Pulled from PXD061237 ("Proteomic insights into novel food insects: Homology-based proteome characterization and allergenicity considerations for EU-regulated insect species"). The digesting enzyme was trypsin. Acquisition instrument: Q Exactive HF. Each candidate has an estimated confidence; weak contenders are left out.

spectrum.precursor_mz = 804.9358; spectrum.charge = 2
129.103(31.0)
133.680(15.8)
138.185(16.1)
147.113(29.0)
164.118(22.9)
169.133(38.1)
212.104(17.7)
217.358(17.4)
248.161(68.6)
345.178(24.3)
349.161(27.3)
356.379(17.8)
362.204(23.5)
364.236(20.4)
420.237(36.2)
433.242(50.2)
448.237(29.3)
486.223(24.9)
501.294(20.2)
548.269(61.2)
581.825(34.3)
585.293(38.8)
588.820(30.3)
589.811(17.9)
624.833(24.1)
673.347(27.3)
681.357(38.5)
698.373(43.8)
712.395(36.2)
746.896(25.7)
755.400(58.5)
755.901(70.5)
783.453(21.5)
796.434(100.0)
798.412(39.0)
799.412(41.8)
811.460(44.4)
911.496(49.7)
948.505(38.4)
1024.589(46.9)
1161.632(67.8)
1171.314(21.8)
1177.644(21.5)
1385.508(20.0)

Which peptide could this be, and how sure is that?
VPNHHLLHIDANTK - 0.99

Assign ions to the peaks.
y1-H2O 129.103, y1 147.113, a2 169.133, internal PN 212.104, y2 248.161, y3-NH3 345.178, internal PNH 349.161, y3 362.204, internal HLL 364.236, a4 420.237, y4 433.242, b4 448.237, internal PNHH 486.223, internal HHLL 501.294, y5 548.269, b5 585.293, b10^2 588.820, b12^2 681.357, b6 698.373, internal PNHHLL 712.395, y13-NH3^2 746.896, y13^2 755.400, y13^2 isotope 755.901, y7 798.412, b7 811.460, y8 911.496, y9 1024.589, y10 1161.632

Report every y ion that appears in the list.
y1, y2, y3, y4, y5, y7, y8, y9, y10 and y13.

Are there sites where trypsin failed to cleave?
No, none.